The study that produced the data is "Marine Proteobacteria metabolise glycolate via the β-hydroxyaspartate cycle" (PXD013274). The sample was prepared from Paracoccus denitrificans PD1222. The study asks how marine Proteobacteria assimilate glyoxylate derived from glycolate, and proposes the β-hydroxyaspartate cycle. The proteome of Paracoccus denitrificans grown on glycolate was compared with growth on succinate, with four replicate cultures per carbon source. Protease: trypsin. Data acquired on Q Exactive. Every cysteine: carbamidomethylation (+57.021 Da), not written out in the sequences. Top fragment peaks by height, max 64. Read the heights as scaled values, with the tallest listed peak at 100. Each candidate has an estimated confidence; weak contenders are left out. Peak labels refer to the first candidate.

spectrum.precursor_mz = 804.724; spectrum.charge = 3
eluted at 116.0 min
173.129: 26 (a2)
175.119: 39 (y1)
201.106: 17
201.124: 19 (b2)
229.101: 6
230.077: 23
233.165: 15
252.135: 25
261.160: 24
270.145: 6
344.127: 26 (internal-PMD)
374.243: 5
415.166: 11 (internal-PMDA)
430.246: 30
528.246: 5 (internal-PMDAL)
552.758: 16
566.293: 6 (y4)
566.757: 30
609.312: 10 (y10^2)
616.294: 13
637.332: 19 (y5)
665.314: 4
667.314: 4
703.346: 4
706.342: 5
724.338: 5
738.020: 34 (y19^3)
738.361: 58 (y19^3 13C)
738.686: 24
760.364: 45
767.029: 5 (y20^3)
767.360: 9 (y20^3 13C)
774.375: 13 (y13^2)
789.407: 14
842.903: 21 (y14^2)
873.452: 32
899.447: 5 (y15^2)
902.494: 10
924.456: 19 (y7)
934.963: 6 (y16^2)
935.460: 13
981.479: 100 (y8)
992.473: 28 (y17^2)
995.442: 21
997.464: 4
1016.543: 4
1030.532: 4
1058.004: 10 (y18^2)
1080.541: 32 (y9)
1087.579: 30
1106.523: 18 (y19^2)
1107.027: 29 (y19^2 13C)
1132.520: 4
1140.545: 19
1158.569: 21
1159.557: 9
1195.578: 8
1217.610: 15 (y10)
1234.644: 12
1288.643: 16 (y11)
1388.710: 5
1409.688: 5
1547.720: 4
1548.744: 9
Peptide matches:
1. LSPMDALHCVAHVGWTALYDR [very high]
Modifications: only the fixed ones
Explained intensity: 52%
Cleavages seen: 16 of 20
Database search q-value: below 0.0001
Species: Paracoccus denitrificans
Precursor neutral mass: 2411.150 Da
Further peaks fit a co-eluting peptide: DNVPFHTLSFPATIIGSGEPWK (3+), giving b2 (230.077); y3 (430.246); y6 (703.346); y7 (760.364); y8 (873.452); y10 (1087.579)